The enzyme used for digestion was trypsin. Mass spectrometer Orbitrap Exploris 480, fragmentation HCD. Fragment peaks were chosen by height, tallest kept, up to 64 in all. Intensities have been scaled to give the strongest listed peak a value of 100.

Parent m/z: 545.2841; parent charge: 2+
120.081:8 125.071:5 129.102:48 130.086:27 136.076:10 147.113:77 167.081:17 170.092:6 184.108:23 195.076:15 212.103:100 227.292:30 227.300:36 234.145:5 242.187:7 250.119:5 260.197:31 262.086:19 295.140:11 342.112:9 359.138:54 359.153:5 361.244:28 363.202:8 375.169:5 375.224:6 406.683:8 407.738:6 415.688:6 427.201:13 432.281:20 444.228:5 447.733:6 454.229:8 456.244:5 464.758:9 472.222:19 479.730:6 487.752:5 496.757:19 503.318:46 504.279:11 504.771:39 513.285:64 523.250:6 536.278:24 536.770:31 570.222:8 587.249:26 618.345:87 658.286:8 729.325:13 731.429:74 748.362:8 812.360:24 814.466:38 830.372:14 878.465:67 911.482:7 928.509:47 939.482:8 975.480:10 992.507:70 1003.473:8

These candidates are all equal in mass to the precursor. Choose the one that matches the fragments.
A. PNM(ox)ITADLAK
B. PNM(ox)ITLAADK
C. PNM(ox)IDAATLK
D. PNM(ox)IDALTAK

C fits best.

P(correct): 99%
Annotation:
  212.103 b2
  618.345 y6
  147.113 y1
  731.429 y7
  992.507 y9
  878.465 y8
  513.285 precursor-CH4SO(2+)
  359.138 b3
  129.102 y1-H2O
  928.509 y9-CH4SO
  503.318 y5
  814.466 y8-CH4SO
  536.770 precursor-NH3(2+)
  260.197 y2
  361.244 y3
  130.086 y1-NH3
  587.249 b5
  536.278 precursor-H2O(2+)
  812.360 b8-H2O
  184.108 a2
  432.281 y4
  472.222 b4
  496.757 y9(2+)
  262.086 internal-NM(ox)
  195.076 b2-NH3
  830.372 b8
  729.325 b7
  295.140 b3-CH4SO
  975.480 y9-NH3
  464.758 y9-CH4SO(2+)
  342.112 b3-NH3
  570.222 b5-NH3
  658.286 b6
  242.187 y2-H2O
  523.250 b5-CH4SO
  487.752 y9-H2O(2+)
  359.153 internal-DAAT
  444.228 a4
  375.169 internal-NM(ox)I